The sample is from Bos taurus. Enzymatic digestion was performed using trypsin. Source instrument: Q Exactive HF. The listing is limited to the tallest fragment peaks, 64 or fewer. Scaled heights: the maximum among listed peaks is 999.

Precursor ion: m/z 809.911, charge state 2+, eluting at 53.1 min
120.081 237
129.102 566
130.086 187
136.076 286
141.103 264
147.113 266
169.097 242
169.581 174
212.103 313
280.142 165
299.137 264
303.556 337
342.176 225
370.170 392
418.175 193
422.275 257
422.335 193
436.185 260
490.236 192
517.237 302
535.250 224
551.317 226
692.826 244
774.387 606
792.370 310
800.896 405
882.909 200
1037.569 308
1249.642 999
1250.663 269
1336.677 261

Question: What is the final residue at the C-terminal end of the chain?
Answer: Lysine (K)

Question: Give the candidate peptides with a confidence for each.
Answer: APNSPDMLEIEFKK
ID confidence: 0.99
Could also be: none

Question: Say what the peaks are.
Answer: 120.08: immonium F; 129.10: y1-H2O; 130.09: y1-NH3; 141.10: a2; 147.11: y1; 169.10: b2; 212.10: int. PN; 342.18: a4; 370.17: b4; 422.28: y3; 551.32: y4; 774.39: y13++; 800.90: prec-H2O++; 1037.57: y8; 1249.64: y10; 1336.68: y11

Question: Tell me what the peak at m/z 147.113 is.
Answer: m/z 147.113 is due to y1, that is, the last residue (K), charge 1+.